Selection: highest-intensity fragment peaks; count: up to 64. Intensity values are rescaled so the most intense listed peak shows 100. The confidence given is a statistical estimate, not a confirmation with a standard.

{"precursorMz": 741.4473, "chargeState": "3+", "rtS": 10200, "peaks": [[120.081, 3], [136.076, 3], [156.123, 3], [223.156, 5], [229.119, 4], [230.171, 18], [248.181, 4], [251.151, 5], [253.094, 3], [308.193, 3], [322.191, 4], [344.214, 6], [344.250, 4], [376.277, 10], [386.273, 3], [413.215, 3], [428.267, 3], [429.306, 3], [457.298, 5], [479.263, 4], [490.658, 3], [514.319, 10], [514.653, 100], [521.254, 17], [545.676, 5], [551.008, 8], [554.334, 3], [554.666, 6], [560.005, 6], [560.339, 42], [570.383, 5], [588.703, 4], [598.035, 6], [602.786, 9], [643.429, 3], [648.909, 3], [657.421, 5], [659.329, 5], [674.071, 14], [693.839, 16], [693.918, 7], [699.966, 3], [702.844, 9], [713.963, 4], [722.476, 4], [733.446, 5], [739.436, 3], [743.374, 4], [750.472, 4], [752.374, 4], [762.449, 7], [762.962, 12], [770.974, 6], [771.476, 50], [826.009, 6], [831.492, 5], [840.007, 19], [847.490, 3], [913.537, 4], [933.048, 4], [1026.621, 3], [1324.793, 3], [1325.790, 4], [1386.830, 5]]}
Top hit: (tmt)-RQELVTK(tmt)IDHILDAL
Reliability: firm
Mods: a TMT 6/10/11-plex tag on the N-terminus and a TMT 6/10/11-plex tag on K7 | Elemental formula: C94[13C]8H174N24[15N]2O28 | Theoretical neutral mass: 2221.3200 Da | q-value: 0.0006 | From protein: Dolichyl-diphosphooligosaccharide--protein glycosyltransferase subunit 1 (RPN1, P04843) | Protein positions: 593-607 | Organism: Homo sapiens | Measured neutral mass: 2221.320 Da | Residues whose order the peaks leave open: Q2-E3, L4-V5, T6-K7, I11-L15
Matched peaks:
230.171 cleaved tag
322.191 b3^2+
386.273 b1
428.267 b5^2+
479.263 IDHI internal
648.909 b7-NH3^2+
657.421 b7^2+
713.963 b8^2+
739.436 b4-NH3
762.962 b9-NH3^2+
771.476 b9^2+
831.492 b10-NH3^2+
840.007 b10^2+
Apparently also in the isolation window: (tmt)-NILYNFLK(tmt)/2 at m/z 741.96, with y1 376.277, b2 457.298, b3 570.383, b4 733.446, y4 750.472, b5 847.490, y5 913.537, y6 1026.621

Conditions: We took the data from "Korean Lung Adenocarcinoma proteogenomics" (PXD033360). The specimen is from Homo sapiens. Sample conditions: material: lung tissue; clinical group: never-smoker lung adenocarcinoma without EGFR or ALK alteration; extract: tryptic peptides, high-pH reversed-phase fraction, global proteome; fraction: 10. Protease for the digest: trypsin. The instrument was Q Exactive, and the fragmentation method was HCD.